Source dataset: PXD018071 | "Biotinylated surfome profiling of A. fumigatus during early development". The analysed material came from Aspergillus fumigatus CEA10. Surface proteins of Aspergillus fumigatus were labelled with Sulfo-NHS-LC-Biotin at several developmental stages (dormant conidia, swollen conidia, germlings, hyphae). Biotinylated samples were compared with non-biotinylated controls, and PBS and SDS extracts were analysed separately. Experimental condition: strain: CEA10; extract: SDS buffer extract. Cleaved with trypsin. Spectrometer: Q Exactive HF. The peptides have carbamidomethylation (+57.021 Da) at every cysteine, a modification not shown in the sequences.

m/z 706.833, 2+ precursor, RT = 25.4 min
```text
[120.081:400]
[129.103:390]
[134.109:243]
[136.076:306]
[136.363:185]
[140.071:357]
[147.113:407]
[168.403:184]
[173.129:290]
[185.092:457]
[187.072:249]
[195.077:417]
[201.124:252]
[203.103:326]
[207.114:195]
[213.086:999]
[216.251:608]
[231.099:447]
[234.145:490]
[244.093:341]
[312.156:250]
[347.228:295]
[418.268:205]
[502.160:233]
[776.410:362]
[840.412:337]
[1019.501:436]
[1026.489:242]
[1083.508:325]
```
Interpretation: ETVGGESSM(ox)TALSK [very high, 99%]
Mods: oxidation on M9
Formula: C56H97N15O25S
Species: Aspergillus fumigatus
Stretches of unproven order: E1-T2, G5-E6, S7-T10
Ions assigned:
y1-H2O 129.103
y1 147.113
int. TV-CO 173.129
int. GE 187.072
int. TV 201.124
a2 203.103
b2-H2O 213.086
b2 231.099
y2 234.145
int. GGE 244.093
b3-H2O 312.156
y3 347.228
y4 418.268
y8 840.412
y11-CH4SO 1019.501
y10 1026.489
y11 1083.508